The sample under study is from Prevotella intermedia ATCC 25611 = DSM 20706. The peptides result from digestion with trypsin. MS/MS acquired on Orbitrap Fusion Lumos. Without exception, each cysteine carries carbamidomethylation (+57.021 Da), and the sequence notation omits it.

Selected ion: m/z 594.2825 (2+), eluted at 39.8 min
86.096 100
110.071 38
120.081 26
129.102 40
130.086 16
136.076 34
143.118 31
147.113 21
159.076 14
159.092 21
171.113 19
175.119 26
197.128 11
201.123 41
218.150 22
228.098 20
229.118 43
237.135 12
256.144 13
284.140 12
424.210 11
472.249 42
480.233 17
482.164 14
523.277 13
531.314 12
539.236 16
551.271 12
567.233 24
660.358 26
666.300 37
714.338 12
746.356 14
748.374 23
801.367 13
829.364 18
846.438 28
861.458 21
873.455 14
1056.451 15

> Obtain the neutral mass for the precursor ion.
Take the m/z, subtract 1.00728, multiply what remains by 2, and you get 1186.550 Da.

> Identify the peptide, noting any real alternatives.
EDPWEAIEAK
Estimated confidence: 0.99

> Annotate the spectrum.
147.11 is y1, 218.15 is y2, 531.31 is y5, 660.36 is y6, 846.44 is y7, 472.25 is y8++, 129.10 is y1-H2O, 130.09 is y1-NH3, 201.12 is y2-NH3, 86.10 is imm(L/I), 159.09 is imm(W)